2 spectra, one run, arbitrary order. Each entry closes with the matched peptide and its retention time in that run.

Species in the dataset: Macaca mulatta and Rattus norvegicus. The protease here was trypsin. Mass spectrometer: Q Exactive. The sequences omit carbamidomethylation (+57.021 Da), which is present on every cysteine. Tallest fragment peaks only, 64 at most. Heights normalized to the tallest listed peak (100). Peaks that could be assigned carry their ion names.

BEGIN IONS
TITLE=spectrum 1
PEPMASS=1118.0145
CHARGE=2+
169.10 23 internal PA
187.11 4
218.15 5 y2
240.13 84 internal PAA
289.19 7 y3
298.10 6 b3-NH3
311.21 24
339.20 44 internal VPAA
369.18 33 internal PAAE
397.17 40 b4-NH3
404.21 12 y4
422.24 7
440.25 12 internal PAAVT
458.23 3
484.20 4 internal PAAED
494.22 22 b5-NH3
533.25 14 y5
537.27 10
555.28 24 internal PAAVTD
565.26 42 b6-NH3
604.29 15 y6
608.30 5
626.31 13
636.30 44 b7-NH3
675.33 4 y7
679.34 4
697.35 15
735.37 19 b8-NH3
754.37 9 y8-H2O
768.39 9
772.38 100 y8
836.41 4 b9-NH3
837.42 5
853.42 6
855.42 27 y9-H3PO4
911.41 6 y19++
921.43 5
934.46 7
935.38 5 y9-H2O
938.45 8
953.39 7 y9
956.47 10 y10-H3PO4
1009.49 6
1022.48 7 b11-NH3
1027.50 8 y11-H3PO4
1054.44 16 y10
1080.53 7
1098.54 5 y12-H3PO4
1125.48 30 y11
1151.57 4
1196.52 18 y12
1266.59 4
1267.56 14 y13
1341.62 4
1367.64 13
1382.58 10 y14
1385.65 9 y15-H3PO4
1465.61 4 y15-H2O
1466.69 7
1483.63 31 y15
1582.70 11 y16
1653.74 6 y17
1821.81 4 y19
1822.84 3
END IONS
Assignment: QADVPAAVTDAAATT[Phospho]PAAEDAAK 99%
RT (min): 99.1

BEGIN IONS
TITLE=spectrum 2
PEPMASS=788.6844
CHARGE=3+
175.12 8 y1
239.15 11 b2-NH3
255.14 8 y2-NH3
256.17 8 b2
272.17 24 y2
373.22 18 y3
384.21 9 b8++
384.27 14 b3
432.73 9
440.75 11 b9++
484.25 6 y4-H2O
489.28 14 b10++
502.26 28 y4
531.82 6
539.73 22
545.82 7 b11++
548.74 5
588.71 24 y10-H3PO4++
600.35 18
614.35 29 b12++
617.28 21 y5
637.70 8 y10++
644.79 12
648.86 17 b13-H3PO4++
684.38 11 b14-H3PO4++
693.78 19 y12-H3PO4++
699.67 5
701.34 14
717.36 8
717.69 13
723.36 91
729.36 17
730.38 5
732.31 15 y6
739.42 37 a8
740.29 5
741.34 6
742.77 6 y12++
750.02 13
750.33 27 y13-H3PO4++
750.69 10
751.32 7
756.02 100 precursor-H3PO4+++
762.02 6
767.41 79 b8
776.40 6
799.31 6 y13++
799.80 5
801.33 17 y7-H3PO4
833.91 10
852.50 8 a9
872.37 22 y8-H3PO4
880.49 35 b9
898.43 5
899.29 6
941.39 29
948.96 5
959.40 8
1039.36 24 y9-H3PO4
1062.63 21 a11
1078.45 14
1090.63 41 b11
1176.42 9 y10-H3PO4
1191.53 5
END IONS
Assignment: VRKPGGGDLPLHS[Phospho]AS[Phospho]DDETPR 99%
RT (min): 72.1